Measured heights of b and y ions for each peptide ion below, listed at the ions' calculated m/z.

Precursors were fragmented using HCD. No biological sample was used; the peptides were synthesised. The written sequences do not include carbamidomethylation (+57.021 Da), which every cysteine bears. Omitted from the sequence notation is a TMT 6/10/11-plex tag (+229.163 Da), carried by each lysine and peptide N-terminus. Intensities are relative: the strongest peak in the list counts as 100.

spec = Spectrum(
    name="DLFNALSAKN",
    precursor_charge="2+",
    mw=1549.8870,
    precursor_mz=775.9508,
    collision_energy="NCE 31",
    mz=[345.197,458.281,490.319,561.356,605.350,648.388,709.924,719.393,761.472,790.430,832.509,903.514,946.552,1093.620],
    int=[50,50,17,17,33,50,100,50,33,33,17,33,33,17],
    label=["b1","b2","y2","y3","b3","y4","b9(2+)","b4","y5","b5","y6","b6","y7","y8"]
)

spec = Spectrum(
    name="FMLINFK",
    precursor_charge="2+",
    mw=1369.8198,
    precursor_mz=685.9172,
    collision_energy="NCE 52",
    mz=[376.276,377.239,432.281,508.279,523.344,621.363,637.387,734.447,750.471,848.490],
    int=[15,100,1,67,7,20,7,2,2,1],
    label=["y1","b1","y5(2+)","b2","y2","b3","y3","b4","y4","b5"]
)

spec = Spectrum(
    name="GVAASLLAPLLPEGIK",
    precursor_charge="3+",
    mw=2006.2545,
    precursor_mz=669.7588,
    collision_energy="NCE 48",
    mz=[287.192,376.276,386.260,457.297,489.360,528.334,546.381,615.366,675.424,728.450,772.477,841.534,885.561,912.572],
    int=[7,45,22,26,8,36,36,100,20,79,44,34,5,20],
    label=["b1","y1","b2","b3","y2","b4","y3","b5","y4","b6","y5","b7","y6","b8"]
)

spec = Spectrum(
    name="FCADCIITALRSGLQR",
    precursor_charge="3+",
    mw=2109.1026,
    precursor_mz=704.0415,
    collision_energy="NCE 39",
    mz=[175.119,303.178,358.712,377.239,415.254,416.262,450.772,473.283,501.296,537.269,557.838,560.315,608.306,614.380,694.396,716.416,723.333,751.909,775.905,787.428,819.421,829.500,847.931,867.443,883.364,900.537,904.473,968.503,996.448,1001.585,1109.532,1114.669],
    int=[100,5,3,33,3,3,5,10,7,17,4,26,14,4,77,2,56,5,4,7,1,2,3,17,38,1,5,21,22,2,4,1],
    label=["y1","y2","y6(2+)","b1","y7(2+)","y3","y8(2+)","y4","y9(2+)","b2","y10(2+)","y5","b3","y11(2+)","y12(2+)","y6","b4","y13(2+)","b11(2+)","y14(2+)","b12(2+)","y7","b13(2+)","y15(2+)","b5","y8","b14(2+)","b15(2+)","b6","y9","b7","y10"]
)

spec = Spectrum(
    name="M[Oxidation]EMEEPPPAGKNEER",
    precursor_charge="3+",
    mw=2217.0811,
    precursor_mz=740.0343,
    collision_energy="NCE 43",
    mz=[175.119,304.162,377.206,433.204,452.756,481.267,506.248,516.785,547.247,565.312,613.838,637.289,662.365,766.331,791.407,895.374,904.505,957.971,961.526,1032.564,1129.616,1226.669,1323.722],
    int=[78,66,6,6,2,6,14,4,8,43,100,19,92,22,4,20,2,3,10,11,51,33,23],
    label=["y1","y2","b1","y3","y5(2+)","y6(2+)","b2","y7(2+)","y4","y8(2+)","y9(2+)","b3","y10(2+)","b4","y12(2+)","b5","y5","b13(2+)","y6","y7","y8","y9","y10"]
)

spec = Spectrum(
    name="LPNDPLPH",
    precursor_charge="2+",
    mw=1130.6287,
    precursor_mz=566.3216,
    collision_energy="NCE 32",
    mz=[156.077,253.130,343.254,366.214,463.266,554.350,669.377,766.430,789.389,879.514],
    int=[18,100,22,2,16,3,67,7,3,44],
    label=["y1","y2","b1","y3","y4","b3","b4","b5","y7","b6"]
)